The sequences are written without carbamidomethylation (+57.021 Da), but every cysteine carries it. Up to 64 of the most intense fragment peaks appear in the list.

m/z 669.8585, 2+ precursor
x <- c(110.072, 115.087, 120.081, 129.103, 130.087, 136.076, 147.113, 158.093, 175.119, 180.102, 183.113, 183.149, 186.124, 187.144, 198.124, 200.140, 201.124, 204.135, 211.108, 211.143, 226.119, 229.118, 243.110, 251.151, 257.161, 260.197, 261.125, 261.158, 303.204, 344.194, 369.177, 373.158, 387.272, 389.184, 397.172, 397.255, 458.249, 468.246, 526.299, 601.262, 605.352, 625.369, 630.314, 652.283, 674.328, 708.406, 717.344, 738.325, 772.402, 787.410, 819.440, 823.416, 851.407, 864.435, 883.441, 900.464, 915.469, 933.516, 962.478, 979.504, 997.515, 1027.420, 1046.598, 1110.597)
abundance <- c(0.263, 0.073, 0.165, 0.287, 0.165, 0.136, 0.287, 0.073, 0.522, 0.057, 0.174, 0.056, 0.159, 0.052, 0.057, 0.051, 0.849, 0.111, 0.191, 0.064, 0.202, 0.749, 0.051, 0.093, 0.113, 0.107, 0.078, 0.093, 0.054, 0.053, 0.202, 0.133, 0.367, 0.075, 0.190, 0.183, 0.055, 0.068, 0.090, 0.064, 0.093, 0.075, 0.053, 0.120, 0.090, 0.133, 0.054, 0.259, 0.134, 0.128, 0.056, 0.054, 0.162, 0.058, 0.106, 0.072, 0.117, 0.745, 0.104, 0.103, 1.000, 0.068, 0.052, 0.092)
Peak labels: y1 = 147.113; y2 = 260.197; y3 = 397.255; y4 = 526.299; y5 = 625.369; y6 = 772.402; y7 = 900.464; y8 = 997.515; y9 = 1110.597; b2 = 229.118; y1-H2O = 129.103; y1-NH3 = 130.087; y6-CH4SO = 708.406; y7-NH3 = 883.441; y8-CH4SO = 933.516; y8-H2O = 979.504; y9-CH4SO = 1046.598; b2-H2O = 211.108; a2 = 201.124; int LP-CO = 183.149; int PQ-CO = 198.124; int LP = 211.143; int PQ = 226.119; int HL = 251.151; int PQM[Oxidation]VE = 601.262; int PQM[Oxidation]VEH = 738.325; imm. H = 110.072
Peptide call: EVLPQM[Oxidation]VEHLK
Match confidence: almost certain
Modifications: oxidation on M6 | Theoretical neutral mass: 1337.7013 Da | Precursor mass error: +0.8 ppm | Bond coverage: 9 of 10 | Measured neutral mass: 1337.702 Da

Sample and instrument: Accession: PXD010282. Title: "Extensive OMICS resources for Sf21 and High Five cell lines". Species listed for the study: Spodoptera frugiperda and Trichoplusia ni. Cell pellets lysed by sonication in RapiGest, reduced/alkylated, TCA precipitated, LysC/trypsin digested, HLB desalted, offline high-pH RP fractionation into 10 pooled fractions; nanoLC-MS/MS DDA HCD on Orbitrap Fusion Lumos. Sample details: strain: Sf21; material: cells; extract: tryptic peptides, high pH reversed-phase prefractionated; method: MaxQuant Andromeda peak list, HCD FTMS. Digestion: trypsin. The software merged each recognised isotope cluster into one peak at charge 1.